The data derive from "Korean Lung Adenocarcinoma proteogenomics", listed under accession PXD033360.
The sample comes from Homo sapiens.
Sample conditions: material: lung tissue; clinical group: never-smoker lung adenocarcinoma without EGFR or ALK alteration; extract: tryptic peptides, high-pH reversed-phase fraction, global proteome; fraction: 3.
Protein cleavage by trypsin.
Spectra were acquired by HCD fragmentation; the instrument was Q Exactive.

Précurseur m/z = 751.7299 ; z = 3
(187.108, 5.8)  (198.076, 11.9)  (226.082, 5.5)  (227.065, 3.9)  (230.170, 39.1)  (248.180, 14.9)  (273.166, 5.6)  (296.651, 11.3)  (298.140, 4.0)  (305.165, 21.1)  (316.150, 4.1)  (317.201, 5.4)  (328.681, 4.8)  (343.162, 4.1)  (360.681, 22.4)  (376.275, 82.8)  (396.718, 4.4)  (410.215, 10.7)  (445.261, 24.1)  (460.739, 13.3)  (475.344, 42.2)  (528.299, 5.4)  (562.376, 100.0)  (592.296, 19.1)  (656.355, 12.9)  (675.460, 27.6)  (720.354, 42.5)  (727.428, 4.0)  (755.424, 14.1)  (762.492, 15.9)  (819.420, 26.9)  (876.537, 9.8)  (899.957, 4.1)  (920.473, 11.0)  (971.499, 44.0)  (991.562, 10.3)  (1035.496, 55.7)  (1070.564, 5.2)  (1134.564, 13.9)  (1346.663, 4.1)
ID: [+229.1629]-SQM[+15.9949]QVTDVQDNSISVK[+229.1629]
Confidence: confident
Formula: C88[13C]8H163N23[15N]2O34S
Backbone bonds with an ion: 15 of 15
Protein's organism: Homo sapiens
Measured neutral mass: 2252.168 Da
Residues whose order the peaks leave open: none
What each peak is:
187.108 internal SV
230.170 intact tag
298.140 internal VTD-H2O
316.150 internal VTD
317.201 b1
343.162 internal DVQ
376.275 y1
445.261 b2
475.344 y2
528.299 b3-CH4SO
562.376 y3
592.296 b3
656.355 b4-CH4SO
675.460 y4
720.354 b4
755.424 b5-CH4SO
762.492 y5
819.420 b5
876.537 y6
920.473 b6
971.499 b7-CH4SO
991.562 y7
1035.496 b7
1070.564 b8-CH4SO
1134.564 b8